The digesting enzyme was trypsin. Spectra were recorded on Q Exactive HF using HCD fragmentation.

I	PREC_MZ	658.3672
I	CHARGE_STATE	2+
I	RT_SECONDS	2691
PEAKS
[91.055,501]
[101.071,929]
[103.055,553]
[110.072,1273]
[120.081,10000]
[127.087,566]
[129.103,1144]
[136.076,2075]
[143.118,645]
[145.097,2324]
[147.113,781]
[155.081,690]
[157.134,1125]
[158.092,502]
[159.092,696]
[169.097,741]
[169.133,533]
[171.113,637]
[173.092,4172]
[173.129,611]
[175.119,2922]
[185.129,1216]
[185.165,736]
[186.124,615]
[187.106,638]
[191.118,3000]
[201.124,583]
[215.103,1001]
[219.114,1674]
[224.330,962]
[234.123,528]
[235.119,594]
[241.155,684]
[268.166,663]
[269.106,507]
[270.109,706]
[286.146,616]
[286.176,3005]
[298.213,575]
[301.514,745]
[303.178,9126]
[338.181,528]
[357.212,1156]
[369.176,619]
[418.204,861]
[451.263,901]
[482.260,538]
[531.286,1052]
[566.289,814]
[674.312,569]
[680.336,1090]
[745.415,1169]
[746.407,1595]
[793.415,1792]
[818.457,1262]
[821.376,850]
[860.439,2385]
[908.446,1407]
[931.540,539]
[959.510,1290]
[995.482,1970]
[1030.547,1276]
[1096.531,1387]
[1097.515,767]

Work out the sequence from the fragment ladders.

The precursor at m/z 658.3672 with charge 2+ has a neutral mass of 1314.720 Da.

y ladder as read from the C-terminus, with water plus a proton (19.018) as the base:
y1 175.119: +156.101 = R
y2 303.178: +128.059 = Q
y3 418.204: +115.026 = maybe D
y4 531.286: +113.082 = L/I
y6 745.415: +214.129 = a gap (could be L/I + T, in either order)
y7 860.439: +115.024 = D
y8 959.510: +99.071 = V
y9 1030.547: +71.037 = A
Final y -> MH+: 285.18 = a gap of unknown composition

The b ions, taken from the N-terminus, build up from a proton (1.007):
b2 173.092: +172.085 = a gap (could be A + T, in either order)
b3 286.176: +113.084 = L/I
b4 357.212: +71.036 = A

From these steps alone: <gap 172.085>LAVD<gap 214.129>L<gap 115.026>QR. Leu and Ile weigh the same, so both are written L.

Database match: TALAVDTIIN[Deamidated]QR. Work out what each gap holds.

TA accounts for the 172.085 gap (calc. 172.085).
TI accounts for the 214.129 gap (calc. 214.132).
N[Deamidated] accounts for the 115.026 gap (calc. 115.027).
Its calculated mass is 1314.714 Da, and the precursor gives 1314.720.

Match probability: 99%
Peak labels:
- imm Q, 101.071
- a2, 145.097
- b2-H2O, 155.081
- y1-NH3, 158.092
- b2, 173.092
- y1, 175.119
- b3-H2O, 268.166
- y2-NH3, 286.146
- b3, 286.176
- y2, 303.178
- b4, 357.212
- y3, 418.204
- y4, 531.286
- y6, 745.415
- y7, 860.439
- y8, 959.510
- y9, 1030.547